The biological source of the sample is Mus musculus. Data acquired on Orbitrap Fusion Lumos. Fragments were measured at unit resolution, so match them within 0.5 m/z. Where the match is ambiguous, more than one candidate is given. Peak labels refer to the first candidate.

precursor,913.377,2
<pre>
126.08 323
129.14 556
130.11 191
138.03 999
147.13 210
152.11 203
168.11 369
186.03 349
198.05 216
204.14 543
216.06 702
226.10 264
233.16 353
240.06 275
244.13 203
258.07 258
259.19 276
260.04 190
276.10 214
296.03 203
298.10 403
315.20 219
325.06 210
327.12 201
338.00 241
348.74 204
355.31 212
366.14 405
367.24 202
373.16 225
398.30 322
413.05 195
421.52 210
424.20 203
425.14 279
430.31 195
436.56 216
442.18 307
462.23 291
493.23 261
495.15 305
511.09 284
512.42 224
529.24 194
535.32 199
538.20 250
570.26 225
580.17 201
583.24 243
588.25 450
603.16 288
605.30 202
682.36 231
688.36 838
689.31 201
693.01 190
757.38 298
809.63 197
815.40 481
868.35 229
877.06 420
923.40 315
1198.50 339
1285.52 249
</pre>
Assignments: 147.13: y1 +K; 276.10: y2 +E; 462.23: y4 +AD; 688.36: y6 +PE; 129.14: b2 +GA; 216.06: b3 +S; 923.40: b9; 259.19: y2-17; 373.16: y3-18; 757.38: y7-18; 1285.52: y12-98; 693.01: y13-98^2+; 198.05: b3-18; 327.12: b4-17; 512.42: b6-98
Top candidate: GASQVS[Phospho]PSEQSPEADEK, probability 55%; GASQVSPSEQS[Phospho]PEADEK, probability 35%
From protein: E3 ubiquitin-protein ligase TTC3 (Ttc3, O88196); Residues: 1789-1805; Taxon: Mus musculus